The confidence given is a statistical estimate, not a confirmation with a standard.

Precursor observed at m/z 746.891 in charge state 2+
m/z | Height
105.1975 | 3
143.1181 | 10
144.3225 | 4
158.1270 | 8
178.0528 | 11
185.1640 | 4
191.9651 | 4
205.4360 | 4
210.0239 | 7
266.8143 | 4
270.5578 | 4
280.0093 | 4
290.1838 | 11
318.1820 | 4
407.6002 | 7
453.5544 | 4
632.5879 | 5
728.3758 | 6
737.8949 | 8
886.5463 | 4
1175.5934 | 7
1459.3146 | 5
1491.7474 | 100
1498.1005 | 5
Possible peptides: {"VSAVLYQERENGK": "uncertain, 60%"}
Neutral mass: 1491.767 Da
Fragment matches: {"y(3)": 318.1820, "b(10)": 1175.5934, "precursor-H2O++": 737.8949}

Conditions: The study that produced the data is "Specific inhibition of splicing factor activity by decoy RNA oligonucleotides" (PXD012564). The origin of the sample is Homo sapiens. Sample details: strain: HEK293; material: nuclear extract; extract: biotinylated RNA oligonucleotide pull-down. The digestion used trypsin. The experiment used Q Exactive as its mass spectrometer. Peaks come from MaxQuant's processed lists, in which most multiply charged fragments are given as 1+.